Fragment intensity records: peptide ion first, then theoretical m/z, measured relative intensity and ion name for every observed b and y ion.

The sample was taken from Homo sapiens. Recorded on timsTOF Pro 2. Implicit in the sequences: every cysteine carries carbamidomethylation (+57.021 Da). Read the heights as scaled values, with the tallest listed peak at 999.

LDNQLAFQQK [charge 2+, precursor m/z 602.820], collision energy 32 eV
(343.161, 203) [b3]; (403.230, 356) [y3]; (471.220, 237) [b4]; (550.298, 390) [y4]; (584.304, 728) [b5]; (621.336, 999) [y5]; (734.420, 423) [y6]; (862.478, 542) [y7]

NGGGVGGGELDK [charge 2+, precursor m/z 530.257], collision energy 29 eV
(229.093, 415) [b3]; (286.115, 772) [b4]; (375.224, 485) [y3]; (385.183, 247) [b5]; (442.204, 455) [b6]; (499.226, 109) [b7]; (561.288, 396) [y5]; (618.309, 336) [y6]
(675.331, 999) [y7]; (774.399, 257) [y8]; (831.421, 257) [y9]; (888.442, 356) [y10]; (945.464, 208) [y11]

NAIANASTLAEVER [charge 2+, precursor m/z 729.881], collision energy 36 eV
(299.171, 730) [b3]; (370.208, 682) [b4]; (403.230, 269) [y3]; (484.251, 586) [b5]; (532.273, 365) [y4]; (555.289, 634) [b6]; (603.310, 720) [y5]; (642.321, 106) [b7]
(716.394, 577) [y6]; (817.441, 480) [y7]; (904.473, 999) [y8]; (975.511, 413) [y9]; (1089.553, 355) [y10]; (1160.591, 240) [y11]; (1273.675, 250) [y12]

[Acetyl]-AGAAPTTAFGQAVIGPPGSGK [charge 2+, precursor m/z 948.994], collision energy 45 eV
(242.114, 274) [b3]; (313.151, 285) [b4]; (348.188, 452) [y4]; (410.203, 464) [b5]; (445.241, 654) [y5]; (542.293, 583) [y6]; (599.315, 999) [y7]; (683.336, 416) [b8]
(712.399, 369) [y8]; (811.467, 559) [y9]; (830.404, 143) [b9]; (882.504, 440) [y10]; (1010.563, 380) [y11]; (1067.584, 380) [y12]; (1086.521, 297) [b12]; (1214.653, 131) [y13]

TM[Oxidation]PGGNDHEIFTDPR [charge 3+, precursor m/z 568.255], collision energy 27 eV
(249.090, 310) [b2]; (272.172, 999) [y2]; (413.661, 340) [b8++]; (460.186, 185) [b5]; (507.754, 265) [y8++]; (534.724, 225) [b10++]; (608.259, 260) [b11++]; (635.315, 110) [y5]
(679.310, 405) [y12++]; (716.296, 115) [b13++]; (727.837, 669) [y13++]; (748.399, 50) [y6]; (801.354, 110) [y14++]; (877.441, 110) [y7]; (1129.527, 200) [y9]

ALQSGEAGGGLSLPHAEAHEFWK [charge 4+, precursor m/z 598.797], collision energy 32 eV
(313.187, 322) [b3]; (333.192, 610) [y2]; (400.219, 229) [b4]; (480.261, 102) [y3]; (577.773, 618) [y9++]; (586.283, 262) [b6]; (609.303, 542) [y4]; (626.299, 999) [y10++]
(657.320, 508) [b7]; (682.841, 229) [y11++]; (726.357, 398) [y12++]; (782.899, 93) [y13++]; (811.410, 660) [y14++]; (817.399, 93) [y6]; (828.385, 102) [b10]; (839.920, 339) [y15++]
(868.431, 85) [y16++]; (946.442, 220) [y7]; (1017.479, 203) [y8]; (1040.498, 474) [y20++]; (1251.591, 305) [y10]

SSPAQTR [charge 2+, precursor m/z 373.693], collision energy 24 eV
(276.167, 219) [y2]; (404.225, 112) [y3]; (475.262, 794) [y4]; (572.315, 999) [y5]; (659.347, 51) [y6]